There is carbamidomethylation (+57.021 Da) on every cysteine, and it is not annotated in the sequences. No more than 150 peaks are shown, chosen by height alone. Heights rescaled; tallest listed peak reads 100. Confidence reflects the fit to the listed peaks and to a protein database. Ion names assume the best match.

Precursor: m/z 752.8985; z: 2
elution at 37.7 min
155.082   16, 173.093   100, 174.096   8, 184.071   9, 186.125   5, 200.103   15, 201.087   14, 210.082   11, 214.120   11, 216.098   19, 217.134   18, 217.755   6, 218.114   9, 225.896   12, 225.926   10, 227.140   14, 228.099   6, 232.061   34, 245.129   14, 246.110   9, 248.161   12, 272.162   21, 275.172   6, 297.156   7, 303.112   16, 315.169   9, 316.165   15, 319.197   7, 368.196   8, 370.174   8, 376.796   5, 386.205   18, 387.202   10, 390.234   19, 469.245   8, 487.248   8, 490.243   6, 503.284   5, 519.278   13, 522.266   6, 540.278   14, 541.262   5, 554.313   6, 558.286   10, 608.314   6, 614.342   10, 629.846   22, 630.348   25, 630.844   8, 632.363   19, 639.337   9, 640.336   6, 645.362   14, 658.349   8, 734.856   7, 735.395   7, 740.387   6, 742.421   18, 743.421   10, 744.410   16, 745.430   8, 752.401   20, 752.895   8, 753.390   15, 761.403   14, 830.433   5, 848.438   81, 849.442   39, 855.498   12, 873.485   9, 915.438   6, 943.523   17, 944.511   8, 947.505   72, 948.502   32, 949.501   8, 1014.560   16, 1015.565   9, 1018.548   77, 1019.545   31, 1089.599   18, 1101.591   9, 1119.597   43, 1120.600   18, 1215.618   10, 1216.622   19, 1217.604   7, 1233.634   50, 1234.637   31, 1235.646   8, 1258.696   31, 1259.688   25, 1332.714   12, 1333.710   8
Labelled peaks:
* 248.161 = y2
* 319.197 = y3
* 390.234 = y4
* 519.278 = y5
* 632.363 = y6
* 761.403 = y7
* 848.438 = y8
* 947.505 = y9
* 1018.548 = y10
* 1119.597 = y11
* 1233.634 = y12
* 1332.714 = y13
* 173.093 = b2
* 272.162 = b3
* 386.205 = b4
* 487.248 = b5
* 558.286 = b6
* 614.342 = y6-H2O
* 830.433 = y8-H2O
* 1101.591 = y11-H2O
* 1215.618 = y12-H2O
* 1216.622 = y12-NH3
* 608.314 = y12-H2O²⁺
* 658.349 = y13-NH3²⁺
* 155.082 = b2-H2O
* 368.196 = b4-H2O
* 469.245 = b5-H2O
* 540.278 = b6-H2O
* 541.262 = b6-NH3
* 639.337 = b7-H2O
* 752.895 = prec²⁺
* 186.125 = internal VN-CO
* 201.087 = internal EA
* 214.120 = internal VN
* 216.098 = internal NT
* 297.156 = internal VNT-H2O
* 315.169 = internal VNT
* 174.096 = b2+i
* 640.336 = b7-H2O+i
* 849.442 = y8+i
* 948.502 = y9+i
* 949.501 = y9+2i
* 1019.545 = y10+i
* 1120.600 = y11+i
* 1234.637 = y12+i
* 1235.646 = y12+2i
* 1333.710 = y13+i
Sequence: TAVNTAVSELEAATK (confidence 0.99)
PTMs: none
Mass error: +2.9 ppm
Intensity explained: 62%
Backbone bonds with an ion: 12 of 14
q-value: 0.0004
Measured neutral mass: 1503.782 Da

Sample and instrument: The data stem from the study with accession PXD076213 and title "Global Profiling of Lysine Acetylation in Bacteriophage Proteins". The study profiles lysine acetylation across the proteome of the Acinetobacter baumannii phage vB_AbaM_DLP3. It compares purified phage particles with phage-infected host cells sampled 15 minutes after infection, and tests several protein solubilisation methods (urea, RapiGest, deoxycholate) to improve coverage. Peptides were produced with trypsin as the protease. Acquisition details: instrument Q Exactive HF, fragmentation HCD.